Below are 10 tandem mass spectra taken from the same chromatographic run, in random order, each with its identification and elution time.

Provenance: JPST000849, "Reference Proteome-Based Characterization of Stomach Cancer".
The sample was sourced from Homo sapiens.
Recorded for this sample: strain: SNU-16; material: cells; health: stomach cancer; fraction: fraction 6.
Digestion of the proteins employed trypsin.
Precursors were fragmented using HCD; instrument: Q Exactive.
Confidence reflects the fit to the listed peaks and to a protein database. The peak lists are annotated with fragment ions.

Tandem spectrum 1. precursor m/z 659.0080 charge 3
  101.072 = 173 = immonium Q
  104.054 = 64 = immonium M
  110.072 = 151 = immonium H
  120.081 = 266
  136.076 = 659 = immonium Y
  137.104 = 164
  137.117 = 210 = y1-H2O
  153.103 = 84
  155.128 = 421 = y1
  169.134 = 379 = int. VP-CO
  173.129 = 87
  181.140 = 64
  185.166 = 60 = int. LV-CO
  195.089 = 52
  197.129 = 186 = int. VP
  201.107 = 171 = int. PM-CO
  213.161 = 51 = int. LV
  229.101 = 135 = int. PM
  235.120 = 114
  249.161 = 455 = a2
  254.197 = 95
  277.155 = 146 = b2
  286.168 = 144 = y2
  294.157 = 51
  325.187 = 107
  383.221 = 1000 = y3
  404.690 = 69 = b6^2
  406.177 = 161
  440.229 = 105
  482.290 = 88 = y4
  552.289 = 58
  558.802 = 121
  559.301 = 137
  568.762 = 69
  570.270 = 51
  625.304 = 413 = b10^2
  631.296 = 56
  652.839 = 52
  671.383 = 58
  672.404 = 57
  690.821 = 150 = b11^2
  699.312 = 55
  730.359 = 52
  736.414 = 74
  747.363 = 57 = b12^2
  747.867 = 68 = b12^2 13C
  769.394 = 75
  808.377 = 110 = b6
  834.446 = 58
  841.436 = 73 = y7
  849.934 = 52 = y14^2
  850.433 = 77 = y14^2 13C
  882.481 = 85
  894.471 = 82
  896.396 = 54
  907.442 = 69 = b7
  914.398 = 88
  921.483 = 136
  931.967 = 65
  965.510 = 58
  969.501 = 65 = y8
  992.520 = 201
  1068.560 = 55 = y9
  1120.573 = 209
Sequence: LYEQHHVVQDMLVPMK[Label:13C(6)15N(2)], probability 0.99
Elution time: 69.9 minutes

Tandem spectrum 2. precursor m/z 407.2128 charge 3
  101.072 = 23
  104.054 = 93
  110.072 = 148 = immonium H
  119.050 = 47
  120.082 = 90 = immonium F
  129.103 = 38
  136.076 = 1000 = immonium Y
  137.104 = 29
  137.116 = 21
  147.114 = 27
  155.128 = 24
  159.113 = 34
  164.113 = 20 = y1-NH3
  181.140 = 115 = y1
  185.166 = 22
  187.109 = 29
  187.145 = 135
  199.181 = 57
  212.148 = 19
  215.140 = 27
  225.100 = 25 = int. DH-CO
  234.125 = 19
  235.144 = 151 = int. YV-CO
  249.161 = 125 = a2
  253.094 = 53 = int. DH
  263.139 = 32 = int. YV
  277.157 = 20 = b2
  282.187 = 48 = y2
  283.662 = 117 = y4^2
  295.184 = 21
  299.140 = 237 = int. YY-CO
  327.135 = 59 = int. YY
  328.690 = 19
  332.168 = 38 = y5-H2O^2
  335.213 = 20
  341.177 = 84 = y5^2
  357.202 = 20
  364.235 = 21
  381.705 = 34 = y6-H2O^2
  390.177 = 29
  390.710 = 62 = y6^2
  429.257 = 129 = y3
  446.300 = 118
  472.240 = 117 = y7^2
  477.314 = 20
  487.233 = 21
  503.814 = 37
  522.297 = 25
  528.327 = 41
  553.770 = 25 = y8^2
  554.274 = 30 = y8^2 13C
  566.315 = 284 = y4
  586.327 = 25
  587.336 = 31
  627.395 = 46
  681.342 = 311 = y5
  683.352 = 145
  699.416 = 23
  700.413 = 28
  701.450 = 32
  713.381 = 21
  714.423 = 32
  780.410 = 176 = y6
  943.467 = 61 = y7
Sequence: IYYVDHFTR[Label:13C(6)], probability 0.99
Elution time: 52.5 minutes

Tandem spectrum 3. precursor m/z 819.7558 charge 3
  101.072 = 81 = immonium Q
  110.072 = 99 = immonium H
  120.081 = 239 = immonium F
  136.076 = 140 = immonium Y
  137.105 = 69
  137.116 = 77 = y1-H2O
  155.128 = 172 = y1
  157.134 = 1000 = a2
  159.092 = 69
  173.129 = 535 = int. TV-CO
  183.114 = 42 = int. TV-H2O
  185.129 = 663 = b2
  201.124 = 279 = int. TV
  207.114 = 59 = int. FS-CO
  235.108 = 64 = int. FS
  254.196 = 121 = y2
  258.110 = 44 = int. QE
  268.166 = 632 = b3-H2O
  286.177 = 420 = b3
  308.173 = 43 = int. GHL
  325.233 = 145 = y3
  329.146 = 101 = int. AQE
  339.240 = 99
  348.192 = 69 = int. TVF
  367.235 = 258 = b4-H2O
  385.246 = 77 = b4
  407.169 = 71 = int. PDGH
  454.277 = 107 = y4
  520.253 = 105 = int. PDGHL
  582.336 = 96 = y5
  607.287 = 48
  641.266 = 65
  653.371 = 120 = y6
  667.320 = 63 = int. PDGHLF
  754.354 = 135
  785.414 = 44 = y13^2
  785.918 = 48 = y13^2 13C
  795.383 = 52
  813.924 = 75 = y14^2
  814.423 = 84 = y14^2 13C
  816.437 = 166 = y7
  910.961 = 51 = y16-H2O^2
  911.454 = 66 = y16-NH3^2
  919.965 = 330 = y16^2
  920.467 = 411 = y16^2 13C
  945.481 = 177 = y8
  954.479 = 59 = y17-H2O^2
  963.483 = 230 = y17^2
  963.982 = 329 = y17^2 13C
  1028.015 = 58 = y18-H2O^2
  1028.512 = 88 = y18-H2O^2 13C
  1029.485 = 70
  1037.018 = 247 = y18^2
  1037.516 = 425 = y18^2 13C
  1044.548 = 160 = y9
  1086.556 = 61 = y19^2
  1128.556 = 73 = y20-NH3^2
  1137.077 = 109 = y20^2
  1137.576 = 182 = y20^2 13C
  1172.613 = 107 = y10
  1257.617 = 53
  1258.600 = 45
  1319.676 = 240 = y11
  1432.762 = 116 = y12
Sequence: AITVFSPDGHLFQVEYAQEAVK[Label:13C(6)15N(2)], probability 0.99
Elution time: 90.6 minutes

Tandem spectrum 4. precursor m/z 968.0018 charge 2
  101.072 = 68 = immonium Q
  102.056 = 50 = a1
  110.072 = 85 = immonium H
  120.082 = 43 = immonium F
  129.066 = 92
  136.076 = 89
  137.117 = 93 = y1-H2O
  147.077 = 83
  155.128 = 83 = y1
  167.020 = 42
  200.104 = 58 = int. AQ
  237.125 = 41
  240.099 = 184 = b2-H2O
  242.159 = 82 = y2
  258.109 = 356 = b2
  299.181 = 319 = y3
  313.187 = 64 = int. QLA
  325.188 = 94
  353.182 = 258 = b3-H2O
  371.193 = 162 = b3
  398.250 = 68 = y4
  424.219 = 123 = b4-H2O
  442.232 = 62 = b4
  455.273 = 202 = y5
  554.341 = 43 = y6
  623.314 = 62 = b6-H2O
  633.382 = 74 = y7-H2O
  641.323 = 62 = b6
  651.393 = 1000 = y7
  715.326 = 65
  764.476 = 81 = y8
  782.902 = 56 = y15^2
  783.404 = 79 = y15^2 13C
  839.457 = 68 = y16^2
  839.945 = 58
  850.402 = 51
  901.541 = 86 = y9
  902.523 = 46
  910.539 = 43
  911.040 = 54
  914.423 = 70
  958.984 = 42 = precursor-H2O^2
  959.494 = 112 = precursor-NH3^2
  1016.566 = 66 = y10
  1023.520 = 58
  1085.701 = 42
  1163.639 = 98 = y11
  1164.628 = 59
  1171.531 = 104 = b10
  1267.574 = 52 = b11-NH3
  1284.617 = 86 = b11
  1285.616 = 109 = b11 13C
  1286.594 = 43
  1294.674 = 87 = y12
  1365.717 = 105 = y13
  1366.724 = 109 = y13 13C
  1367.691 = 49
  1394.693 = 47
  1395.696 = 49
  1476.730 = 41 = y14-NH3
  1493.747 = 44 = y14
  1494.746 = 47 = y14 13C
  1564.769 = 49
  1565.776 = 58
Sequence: EQLAQAMFDHIPVGVGSK[Label:13C(6)15N(2)], probability 0.99
Elution time: 88.6 minutes

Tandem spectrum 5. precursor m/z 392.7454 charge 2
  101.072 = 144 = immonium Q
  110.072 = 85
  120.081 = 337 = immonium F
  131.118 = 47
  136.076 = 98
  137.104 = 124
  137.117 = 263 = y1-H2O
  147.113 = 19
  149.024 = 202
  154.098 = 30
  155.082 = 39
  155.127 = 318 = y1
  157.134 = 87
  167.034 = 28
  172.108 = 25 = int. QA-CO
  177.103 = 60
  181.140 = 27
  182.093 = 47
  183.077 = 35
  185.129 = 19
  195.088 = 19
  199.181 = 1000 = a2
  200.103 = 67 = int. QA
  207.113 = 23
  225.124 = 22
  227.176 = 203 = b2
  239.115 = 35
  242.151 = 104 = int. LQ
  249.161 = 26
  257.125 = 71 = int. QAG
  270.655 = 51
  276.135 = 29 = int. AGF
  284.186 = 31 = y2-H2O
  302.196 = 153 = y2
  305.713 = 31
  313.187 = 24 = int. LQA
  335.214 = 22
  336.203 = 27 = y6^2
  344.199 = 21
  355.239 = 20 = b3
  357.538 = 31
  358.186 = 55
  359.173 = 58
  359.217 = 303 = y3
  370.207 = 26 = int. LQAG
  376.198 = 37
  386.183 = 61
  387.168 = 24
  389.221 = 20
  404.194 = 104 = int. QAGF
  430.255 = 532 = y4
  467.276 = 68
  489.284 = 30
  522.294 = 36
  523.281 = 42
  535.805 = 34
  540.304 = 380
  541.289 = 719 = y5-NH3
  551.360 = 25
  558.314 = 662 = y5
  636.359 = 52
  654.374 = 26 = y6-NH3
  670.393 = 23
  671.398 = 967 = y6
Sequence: ILQAGFK[Label:13C(6)15N(2)], probability 0.99
Elution time: 31.5 minutes

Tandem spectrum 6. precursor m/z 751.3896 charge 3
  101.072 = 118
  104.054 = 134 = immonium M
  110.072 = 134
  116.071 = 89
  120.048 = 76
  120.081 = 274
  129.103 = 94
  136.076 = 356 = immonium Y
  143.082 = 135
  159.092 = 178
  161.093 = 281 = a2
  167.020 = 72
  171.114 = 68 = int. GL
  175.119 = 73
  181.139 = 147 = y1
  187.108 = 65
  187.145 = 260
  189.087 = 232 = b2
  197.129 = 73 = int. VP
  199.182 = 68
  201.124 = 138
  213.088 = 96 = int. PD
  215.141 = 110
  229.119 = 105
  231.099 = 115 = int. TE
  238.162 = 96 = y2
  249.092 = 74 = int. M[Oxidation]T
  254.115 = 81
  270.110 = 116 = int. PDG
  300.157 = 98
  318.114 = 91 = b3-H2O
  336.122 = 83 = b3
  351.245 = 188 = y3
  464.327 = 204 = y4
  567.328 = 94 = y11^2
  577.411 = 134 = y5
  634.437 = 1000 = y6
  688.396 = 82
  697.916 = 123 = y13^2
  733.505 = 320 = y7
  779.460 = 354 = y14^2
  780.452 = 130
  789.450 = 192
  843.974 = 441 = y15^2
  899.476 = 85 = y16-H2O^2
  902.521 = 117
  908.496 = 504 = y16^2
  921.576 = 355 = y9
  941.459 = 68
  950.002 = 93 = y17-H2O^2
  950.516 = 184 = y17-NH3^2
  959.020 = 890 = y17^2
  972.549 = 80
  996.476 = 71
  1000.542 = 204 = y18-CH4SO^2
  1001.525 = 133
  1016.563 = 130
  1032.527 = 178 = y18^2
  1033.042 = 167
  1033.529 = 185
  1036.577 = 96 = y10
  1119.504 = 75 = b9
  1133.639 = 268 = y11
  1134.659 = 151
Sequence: TSM[Oxidation]TEEYR[Label:13C(6)]VPDGMVGLIIGR[Label:13C(6)], probability 0.99
Elution time: 90.6 minutes

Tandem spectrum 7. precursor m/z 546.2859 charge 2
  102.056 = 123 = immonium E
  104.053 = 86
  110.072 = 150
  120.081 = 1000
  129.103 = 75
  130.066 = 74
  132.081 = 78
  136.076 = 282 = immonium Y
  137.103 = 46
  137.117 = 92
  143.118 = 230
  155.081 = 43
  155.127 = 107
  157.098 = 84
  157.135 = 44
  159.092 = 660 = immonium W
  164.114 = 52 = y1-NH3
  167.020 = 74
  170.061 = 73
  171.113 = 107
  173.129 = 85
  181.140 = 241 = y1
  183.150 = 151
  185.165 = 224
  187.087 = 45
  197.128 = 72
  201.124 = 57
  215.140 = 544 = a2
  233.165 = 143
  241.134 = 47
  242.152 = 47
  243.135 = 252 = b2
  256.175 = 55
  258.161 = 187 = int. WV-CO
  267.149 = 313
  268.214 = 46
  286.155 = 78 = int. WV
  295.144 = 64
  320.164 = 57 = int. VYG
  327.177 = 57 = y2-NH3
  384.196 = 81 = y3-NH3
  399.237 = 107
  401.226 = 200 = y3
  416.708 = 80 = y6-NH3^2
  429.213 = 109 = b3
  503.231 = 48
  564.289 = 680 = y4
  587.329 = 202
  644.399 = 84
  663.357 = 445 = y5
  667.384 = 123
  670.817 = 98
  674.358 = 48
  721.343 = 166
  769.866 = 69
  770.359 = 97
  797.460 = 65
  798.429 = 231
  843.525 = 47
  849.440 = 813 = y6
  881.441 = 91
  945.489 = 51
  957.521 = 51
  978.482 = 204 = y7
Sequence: LEWVYGYR[Label:13C(6)], probability 0.99
Elution time: 72.7 minutes

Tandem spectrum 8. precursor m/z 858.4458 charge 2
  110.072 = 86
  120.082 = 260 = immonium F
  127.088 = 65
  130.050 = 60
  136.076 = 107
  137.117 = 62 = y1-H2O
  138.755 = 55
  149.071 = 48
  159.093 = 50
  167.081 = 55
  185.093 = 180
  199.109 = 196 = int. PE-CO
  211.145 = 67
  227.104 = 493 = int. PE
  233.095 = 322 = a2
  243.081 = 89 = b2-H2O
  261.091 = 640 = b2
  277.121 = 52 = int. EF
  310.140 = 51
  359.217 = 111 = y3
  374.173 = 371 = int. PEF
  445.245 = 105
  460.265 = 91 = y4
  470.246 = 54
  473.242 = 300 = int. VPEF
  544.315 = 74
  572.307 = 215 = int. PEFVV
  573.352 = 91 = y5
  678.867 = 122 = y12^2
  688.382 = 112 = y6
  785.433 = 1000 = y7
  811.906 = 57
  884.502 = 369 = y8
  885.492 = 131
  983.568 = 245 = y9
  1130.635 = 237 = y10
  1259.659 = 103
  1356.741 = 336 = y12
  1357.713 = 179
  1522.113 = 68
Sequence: EMVPEFVVPDLTGFK[Label:13C(6)15N(2)], probability 0.99
Elution time: 95.5 minutes

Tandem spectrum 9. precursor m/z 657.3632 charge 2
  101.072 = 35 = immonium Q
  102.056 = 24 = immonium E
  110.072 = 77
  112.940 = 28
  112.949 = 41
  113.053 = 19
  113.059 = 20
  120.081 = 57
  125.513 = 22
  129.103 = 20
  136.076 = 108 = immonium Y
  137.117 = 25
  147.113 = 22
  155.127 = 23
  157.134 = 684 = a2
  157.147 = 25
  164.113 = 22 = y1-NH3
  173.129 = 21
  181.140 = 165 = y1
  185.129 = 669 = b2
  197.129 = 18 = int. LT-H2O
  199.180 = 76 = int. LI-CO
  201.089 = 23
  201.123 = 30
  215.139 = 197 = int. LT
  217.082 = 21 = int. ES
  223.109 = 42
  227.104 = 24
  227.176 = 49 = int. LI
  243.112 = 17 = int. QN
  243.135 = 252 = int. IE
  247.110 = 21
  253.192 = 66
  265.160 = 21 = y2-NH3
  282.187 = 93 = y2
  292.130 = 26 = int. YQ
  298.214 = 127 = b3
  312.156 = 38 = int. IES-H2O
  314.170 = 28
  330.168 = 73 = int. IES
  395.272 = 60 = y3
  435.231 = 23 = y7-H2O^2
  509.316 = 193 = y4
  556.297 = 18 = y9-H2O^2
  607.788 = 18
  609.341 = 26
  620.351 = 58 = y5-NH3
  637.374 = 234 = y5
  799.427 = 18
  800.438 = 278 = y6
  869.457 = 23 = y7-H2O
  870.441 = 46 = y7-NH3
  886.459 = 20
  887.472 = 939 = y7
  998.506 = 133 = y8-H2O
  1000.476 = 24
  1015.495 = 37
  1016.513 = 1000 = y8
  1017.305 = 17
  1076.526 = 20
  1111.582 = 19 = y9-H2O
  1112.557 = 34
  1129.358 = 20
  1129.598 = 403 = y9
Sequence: ALIESYQNLTR[Label:13C(6)], probability 0.99
Elution time: 64.0 minutes

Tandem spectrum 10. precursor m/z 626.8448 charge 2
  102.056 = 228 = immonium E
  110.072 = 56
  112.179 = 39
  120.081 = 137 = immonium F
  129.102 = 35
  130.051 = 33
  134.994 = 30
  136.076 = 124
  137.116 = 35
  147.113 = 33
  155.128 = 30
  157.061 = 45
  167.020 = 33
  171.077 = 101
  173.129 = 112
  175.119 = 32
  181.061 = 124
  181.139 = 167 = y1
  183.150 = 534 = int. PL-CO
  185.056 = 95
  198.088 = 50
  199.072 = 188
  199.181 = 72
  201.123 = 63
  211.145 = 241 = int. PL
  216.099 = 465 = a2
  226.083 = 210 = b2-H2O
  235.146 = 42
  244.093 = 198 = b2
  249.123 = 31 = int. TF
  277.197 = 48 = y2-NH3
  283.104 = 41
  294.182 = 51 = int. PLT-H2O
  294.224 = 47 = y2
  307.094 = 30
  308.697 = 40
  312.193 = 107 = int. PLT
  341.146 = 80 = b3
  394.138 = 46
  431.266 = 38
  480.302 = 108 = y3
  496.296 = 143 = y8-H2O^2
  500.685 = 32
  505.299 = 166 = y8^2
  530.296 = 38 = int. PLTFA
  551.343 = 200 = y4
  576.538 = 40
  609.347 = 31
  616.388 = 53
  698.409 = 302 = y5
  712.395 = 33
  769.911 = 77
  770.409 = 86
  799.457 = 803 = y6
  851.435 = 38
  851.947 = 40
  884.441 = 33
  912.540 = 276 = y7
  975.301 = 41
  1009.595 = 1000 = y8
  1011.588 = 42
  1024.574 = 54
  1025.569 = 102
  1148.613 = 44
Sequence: NEPLTFAWLR[Label:13C(6)], probability 0.99
Elution time: 91.5 minutes